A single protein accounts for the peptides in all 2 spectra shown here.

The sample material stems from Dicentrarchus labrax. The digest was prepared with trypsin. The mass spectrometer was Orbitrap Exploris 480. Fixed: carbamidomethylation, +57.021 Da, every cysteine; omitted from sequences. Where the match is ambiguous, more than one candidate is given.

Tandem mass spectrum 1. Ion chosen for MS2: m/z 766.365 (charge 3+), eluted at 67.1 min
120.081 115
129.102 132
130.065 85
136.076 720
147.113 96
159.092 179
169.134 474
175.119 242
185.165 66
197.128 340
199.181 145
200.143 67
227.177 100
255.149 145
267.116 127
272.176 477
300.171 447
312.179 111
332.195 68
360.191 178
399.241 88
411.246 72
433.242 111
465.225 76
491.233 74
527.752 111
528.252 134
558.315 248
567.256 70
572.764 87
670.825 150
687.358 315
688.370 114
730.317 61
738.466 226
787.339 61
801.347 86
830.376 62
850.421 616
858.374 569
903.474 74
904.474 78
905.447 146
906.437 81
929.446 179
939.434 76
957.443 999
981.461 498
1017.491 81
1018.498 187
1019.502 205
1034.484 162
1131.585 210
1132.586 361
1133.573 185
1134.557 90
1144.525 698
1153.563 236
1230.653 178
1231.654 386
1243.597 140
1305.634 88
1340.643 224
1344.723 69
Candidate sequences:
1. VAGYHSDAGVPVYMYEFVHR [99%]
Labelled peaks:
imm. F	120.081
imm. Y	136.076
int(VP-CO)	169.134
y1	175.119
int(VP)	197.128
y2	312.179
int(PVY)	360.191
y3	411.246
y7²⁺	491.233
b11²⁺	527.752
b5	528.252
y4	558.315
y8²⁺	572.764
y10²⁺	670.825
y5	687.358
b7	730.317
b8	801.347
a9	830.376
y6	850.421
b9	858.374
a10	929.446
b10-H2O	939.434
b10	957.443
y7	981.461
y8	1144.525
b12	1153.563
y9	1243.597
y10	1340.643
Apparently also in the isolation window: WLVLDNNQITNAK [z=2] - y1 147.113, b2 300.171, y3 332.195, b3 399.241, y4 433.242, y9 1017.491

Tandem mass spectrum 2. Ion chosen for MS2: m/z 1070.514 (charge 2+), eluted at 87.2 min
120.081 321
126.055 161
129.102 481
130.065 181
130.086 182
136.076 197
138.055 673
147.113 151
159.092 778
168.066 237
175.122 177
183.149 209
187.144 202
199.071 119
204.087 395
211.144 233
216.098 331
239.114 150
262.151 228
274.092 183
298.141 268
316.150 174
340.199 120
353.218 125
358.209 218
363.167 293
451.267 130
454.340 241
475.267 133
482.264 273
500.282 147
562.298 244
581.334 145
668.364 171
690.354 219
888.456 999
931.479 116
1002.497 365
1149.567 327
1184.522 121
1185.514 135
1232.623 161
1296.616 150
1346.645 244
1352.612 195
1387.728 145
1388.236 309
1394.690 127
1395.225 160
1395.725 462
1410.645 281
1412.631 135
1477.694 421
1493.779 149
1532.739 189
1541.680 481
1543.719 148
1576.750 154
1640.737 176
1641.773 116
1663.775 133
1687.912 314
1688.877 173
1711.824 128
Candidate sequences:
1. ESVLAVMNM[+15.9949]FNPTGASSVNR [99%]
Labelled peaks:
imm. F	120.081
y1	175.122
b2-H2O	199.071
int(GAS)	216.098
b3-H2O	298.141
b3	316.150
y4	475.267
b5-H2O	482.264
y5	562.298
b6-H2O	581.334
y7	690.354
y9	888.456
y10	1002.497
y11	1149.567
y12	1296.616
y13-CH4SO	1346.645
y13	1410.645
y14-CH4SO	1477.694
y14	1541.680
y15-CH4SO	1576.750
y15	1640.737

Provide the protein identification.
Carboxylic ester hydrolase (ces3, A0A8P4KE00).

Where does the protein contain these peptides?
ESVLAVMNMFNPTGASSVNR (395-414), VAGYHSDAGVPVYMYEFVHR (450-469).

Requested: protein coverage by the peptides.
The coverage comes to 40 of 641 residues, or 6%.